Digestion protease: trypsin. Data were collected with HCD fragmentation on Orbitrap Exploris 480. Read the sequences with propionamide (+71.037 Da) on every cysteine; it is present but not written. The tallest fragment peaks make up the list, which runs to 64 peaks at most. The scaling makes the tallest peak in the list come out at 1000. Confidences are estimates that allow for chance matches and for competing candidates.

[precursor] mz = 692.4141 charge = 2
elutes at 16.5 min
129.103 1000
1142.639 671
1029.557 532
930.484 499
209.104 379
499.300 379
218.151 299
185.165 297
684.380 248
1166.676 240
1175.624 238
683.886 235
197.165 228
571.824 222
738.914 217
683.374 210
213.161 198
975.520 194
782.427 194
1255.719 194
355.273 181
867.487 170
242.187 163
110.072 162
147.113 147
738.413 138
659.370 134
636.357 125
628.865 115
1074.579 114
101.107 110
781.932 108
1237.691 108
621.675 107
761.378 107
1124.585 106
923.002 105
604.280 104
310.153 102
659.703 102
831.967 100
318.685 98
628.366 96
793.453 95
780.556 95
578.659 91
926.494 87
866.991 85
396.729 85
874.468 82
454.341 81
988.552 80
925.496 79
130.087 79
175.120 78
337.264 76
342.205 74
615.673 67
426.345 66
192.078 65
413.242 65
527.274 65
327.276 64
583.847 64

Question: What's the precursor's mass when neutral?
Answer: The calculation (m/z − 1.00728) × 2 returns 1382.814 Da.

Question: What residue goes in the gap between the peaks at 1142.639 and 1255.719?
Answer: The gap comes to 113.080. The residue that fits is leucine or isoleucine (L/I), residue mass 113.084.

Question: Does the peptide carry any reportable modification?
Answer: No modifications to list.

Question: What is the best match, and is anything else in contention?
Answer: KIIVGLRPCDAK, probability 99%

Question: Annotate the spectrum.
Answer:
147.113  y1 +K
218.151  y2 +A
604.280  y5 +PCD
930.484  y8 +GLR
1029.557  y9 +V
1142.639  y10 +I
571.824  y10²⁺
1255.719  y11 +I
628.366  y11²⁺
242.187  b2 +KI
355.273  b3 +I
454.341  b4 +V
780.556  b7 +GLR
1166.676  b10 +PCD
583.847  b10²⁺
129.103  y1-H2O
130.087  y1-NH3
337.264  b3-H2O
101.107  a1
327.276  a3
426.345  a4
628.865  y11²⁺ 13C
Another precursor seems to contribute: VLEAVSPKKDVDGVHPINR (3+, m/z 691.72): y1 175.120, b2 213.161, b3 342.205, b4 413.242, y4 499.300, y5 636.357